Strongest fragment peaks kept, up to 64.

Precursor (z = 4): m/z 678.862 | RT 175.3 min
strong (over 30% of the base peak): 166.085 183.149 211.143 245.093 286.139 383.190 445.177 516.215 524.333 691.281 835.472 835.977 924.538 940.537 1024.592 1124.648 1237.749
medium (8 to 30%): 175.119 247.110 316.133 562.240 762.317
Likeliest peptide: VM[+15.9949]PM[+15.9949]AEAAPLGDLFITVTGNKHVIR [90%]
Calculated mass: 2711.4139 Da
Matched intensity: 90%
Cleavages seen: 11 of 24
Observed mass: 2711.419 Da
Peaks accounted for: 183.149 int. PL-CO; 1124.648 y10; 835.977 y15 2+ isotope; 445.177 int. PM[+15.9949]AE; 924.538 y8; 835.472 y15 2+; 1237.749 y11; 383.190 int. PLGD; 524.333 y4; 516.215 int. PM[+15.9949]AEA; 691.281 b6; 940.537 y17 2+; 286.139 int. LGD; 211.143 int. PL; 762.317 b7; 562.240 b5; 316.133 int. PM[+15.9949]A; 175.119 y1; 247.110 b2

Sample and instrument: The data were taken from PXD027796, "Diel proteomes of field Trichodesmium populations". Conditions of this sample: organism: Trichodesmium; material: colonies of mixed morphology; setting: open ocean surface, subtropical Atlantic; extract: SDS protein extract, tryptic digest. The protease here was trypsin. Instrument = Q Exactive HF.